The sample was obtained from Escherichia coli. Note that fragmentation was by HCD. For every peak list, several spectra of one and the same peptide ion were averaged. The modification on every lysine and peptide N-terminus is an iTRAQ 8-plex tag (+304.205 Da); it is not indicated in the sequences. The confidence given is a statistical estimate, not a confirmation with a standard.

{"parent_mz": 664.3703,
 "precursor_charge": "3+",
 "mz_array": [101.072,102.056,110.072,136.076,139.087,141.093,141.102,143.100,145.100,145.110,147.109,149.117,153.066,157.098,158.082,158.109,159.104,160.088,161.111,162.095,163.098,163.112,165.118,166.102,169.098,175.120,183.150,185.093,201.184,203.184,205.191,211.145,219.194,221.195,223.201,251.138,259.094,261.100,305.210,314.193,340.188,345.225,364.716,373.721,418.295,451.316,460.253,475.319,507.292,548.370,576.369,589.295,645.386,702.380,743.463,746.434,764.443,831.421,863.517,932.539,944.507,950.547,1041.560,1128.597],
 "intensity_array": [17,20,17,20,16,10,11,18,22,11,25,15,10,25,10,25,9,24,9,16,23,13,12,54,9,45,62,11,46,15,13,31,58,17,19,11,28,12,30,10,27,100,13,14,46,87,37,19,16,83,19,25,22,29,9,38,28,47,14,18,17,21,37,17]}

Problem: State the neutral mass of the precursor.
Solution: The expression (m/z − 1.00728) × 3 evaluates to 1990.089 Da.

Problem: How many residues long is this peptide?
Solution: 16 residues in total.

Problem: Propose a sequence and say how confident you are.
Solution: {"LGTSTVSPIELEN[Deamidated]AVR": 0.99}

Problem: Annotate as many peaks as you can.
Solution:
imm E: 102.056
int(SP-CO): 157.098
y1: 175.120
int(PI-CO): 183.150
int(SP): 185.093
int(PI): 211.145
intact tag: 305.210
int(PIE): 340.188
y3: 345.225
b1: 418.295
y4: 460.253
b2: 475.319
a3: 548.370
b3: 576.369
y5: 589.295
b4-H2O: 645.386
y6: 702.380
b5-H2O: 746.434
b5: 764.443
y7: 831.421
b6: 863.517
b7-H2O: 932.539
y8: 944.507
b7: 950.547
y9: 1041.560
y10: 1128.597

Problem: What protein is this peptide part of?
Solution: Bifunctional protein HldE (hldE, P76658), residues 298 to 313.